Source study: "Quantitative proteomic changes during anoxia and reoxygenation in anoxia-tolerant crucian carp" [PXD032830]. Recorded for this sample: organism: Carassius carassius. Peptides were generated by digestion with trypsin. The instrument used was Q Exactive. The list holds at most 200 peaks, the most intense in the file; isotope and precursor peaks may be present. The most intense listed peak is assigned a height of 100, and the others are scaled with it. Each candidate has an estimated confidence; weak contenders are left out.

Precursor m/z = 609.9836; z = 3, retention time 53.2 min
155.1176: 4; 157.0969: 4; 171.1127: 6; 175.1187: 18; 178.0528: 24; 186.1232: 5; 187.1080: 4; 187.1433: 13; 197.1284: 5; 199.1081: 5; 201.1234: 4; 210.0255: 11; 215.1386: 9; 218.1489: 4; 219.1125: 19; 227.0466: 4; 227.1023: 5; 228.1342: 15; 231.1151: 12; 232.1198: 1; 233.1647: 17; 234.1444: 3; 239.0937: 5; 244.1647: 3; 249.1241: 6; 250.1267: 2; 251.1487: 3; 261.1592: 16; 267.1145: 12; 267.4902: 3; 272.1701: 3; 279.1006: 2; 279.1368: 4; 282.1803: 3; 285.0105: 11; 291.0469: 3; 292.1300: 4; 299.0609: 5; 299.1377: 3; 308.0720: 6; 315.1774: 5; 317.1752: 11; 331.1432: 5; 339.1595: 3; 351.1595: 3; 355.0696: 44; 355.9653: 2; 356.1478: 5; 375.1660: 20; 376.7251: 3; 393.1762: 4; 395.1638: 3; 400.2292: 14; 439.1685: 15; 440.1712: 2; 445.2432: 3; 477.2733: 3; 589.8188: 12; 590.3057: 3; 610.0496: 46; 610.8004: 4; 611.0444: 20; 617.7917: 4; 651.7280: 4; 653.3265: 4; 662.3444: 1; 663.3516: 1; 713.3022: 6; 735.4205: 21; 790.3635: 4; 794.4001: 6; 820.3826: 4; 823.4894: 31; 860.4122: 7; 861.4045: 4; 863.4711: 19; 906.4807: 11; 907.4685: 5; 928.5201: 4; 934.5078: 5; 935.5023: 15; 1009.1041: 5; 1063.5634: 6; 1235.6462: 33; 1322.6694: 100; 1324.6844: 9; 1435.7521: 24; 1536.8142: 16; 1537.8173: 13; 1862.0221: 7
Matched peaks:
y(1)+ +R 175.1187
y(4)+ +PAG 400.2292
y(7)++ +PVR 376.7251
y(8)+ +A 823.4894
y(11)++ +PEE 589.8188
y(12)+ +G 1235.6462
y(13)+ +S 1322.6694
y(14)+ +L 1435.7521
y(15)+ +T 1536.8142
b(3)+ +SGF 292.1300
b(4)+ +T 393.1762
y(7)-NH3+ 735.4205
y(9)-H2O+ 934.5078
y(9)-NH3+ 935.5023
y(10)-H2O+ 1063.5634
y(13)-NH3++ 653.3265
b(4)-H2O+ 375.1660
int(TL-CO) 187.1433
int(PV) 197.1284
int(PE-CO) 199.1081
int(LS) 201.1234
int(TL) 215.1386
int(PE) 227.1023
int(FT) 249.1241
int(PEE) 356.1478
int(FT) 13C 250.1267
y(15)+ 13C 1537.8173
Peptide candidates:
1. SGFTLSGPEEAPVRPAGR | confident, 99%
Elemental formula: C79H126N24O26
Theoretical neutral mass: 1826.9275 Da
Mass error: +0.8 ppm
Intensity explained: 45%
Cleavages seen: 9 of 17
Precursor neutral mass: 1826.929 Da
Termini: one end was not made by the enzyme
Stretches of unproven order: S1-F3, P8-E10, P12-R14, P15-G17